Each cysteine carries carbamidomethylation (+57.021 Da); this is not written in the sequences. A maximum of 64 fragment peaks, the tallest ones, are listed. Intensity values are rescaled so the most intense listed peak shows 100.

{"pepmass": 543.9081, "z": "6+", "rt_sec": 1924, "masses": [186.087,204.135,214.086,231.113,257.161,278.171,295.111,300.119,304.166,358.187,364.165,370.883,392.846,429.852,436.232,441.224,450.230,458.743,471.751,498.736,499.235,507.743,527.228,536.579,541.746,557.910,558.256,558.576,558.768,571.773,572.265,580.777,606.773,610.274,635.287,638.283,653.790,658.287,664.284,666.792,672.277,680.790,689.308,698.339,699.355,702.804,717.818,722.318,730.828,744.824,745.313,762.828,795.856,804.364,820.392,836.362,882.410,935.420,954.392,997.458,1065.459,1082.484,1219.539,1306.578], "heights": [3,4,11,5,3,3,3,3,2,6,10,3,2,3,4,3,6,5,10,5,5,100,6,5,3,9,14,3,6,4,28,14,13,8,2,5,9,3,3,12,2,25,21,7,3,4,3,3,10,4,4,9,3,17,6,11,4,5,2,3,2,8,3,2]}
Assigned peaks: [(186.087, "int(GAG)"), (204.135, "y2"), (278.171, "b4++"), (295.111, "int(FM(+15.99))"), (300.119, "int(PSD)"), (304.166, "int(GVF)"), (358.187, "b5++"), (364.165, "y3"), (441.224, "b7-H2O++"), (450.230, "b7++"), (498.736, "b8-H2O++"), (499.235, "b8-NH3++"), (507.743, "b8++"), (527.228, "y4"), (541.746, "y8++"), (557.910, "y13+++"), (572.265, "b9++"), (610.274, "y9++"), (653.790, "y10++"), (664.284, "y5"), (672.277, "b11-NH3++"), (680.790, "b11++"), (689.308, "y11++"), (698.339, "b5-NH3"), (730.828, "y12-CH4SO++"), (744.824, "b13++"), (762.828, "y12++"), (804.364, "y13-CH4SO++"), (820.392, "y6"), (836.362, "y13++"), (935.420, "y7"), (997.458, "b8-NH3"), (1065.459, "y8-NH3"), (1082.484, "y8"), (1219.539, "y9"), (1306.578, "y10")]
Assignment: LRRECPSDECGAGVFM(+15.99)ASHFDRHYCGK - 99%
Mods: oxidation on M16 | Molecular formula: C135H204N44O43S4 | Share of listed intensity explained: 70% | Bonds covered: 19 of 26 | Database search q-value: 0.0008 | From protein: Ubiquitin-ribosomal protein eS31 fusion protein (RPS27A, P62979) | Location: 117-143 | Protein's organism: Homo sapiens | Order not shown by the fragments: L1-E4, P6-S7, C10-G11, A12-G13, G26-K27

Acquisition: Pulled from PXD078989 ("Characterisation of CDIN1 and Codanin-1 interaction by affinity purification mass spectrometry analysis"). The sample was sourced from Homo sapiens. The sample: strain: HUDEP-2. Protease for the digest: trypsin. The spectra come from Q Exactive, and fragmentation was by HCD.